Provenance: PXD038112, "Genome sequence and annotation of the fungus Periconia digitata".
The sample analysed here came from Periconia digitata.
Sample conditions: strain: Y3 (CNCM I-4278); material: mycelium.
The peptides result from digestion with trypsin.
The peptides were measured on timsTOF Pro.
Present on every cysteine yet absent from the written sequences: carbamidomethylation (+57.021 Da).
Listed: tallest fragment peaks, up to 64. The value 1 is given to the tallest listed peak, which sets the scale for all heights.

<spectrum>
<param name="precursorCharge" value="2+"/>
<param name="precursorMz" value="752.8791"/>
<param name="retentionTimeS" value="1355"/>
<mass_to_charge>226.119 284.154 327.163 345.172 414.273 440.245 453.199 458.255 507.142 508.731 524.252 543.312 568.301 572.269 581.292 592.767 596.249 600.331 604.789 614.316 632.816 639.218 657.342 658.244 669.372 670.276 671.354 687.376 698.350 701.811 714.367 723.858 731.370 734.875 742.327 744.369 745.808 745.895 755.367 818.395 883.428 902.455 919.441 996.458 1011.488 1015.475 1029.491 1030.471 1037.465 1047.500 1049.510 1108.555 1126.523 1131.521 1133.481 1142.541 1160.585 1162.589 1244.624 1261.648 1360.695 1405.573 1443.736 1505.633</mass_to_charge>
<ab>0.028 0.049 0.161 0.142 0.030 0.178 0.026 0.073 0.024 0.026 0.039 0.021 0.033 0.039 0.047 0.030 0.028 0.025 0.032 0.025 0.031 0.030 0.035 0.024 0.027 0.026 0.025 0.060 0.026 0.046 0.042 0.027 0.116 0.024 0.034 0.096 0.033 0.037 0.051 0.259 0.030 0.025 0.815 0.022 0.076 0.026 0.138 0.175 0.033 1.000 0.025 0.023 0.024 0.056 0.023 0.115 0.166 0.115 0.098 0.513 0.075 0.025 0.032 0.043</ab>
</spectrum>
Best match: (+43.01)-TVTLQTSDNQNIK
Confidence: very likely
Chemical formula: C61H105N19O25
Calculated monoisotopic mass: 1503.7529 Da
Bonds covered: 8 of 12
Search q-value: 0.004
Source protein: E3 ubiquitin ligase complex SCF subunit (PDIGIT_LOCUS6329, A0A9W4XQ39)
Location: 7-19
Organism: Periconia digitata
Neutral mass: 1503.744 Da
Order taken from the database: D8-Q10, N11-K13
Assignments:
226.119 b2-18
327.163 b3-18
345.172 b3
440.245 b4-18
458.255 b4
524.252 y9^2
568.301 b5-18
731.370 y6
744.369 precursor-17^2
818.395 y7
919.441 y8
1029.491 y9-18
1030.471 y9-17
1047.500 y9
1131.521 b10
1160.585 y10
1244.624 y11-17
1261.648 y11
1360.695 y12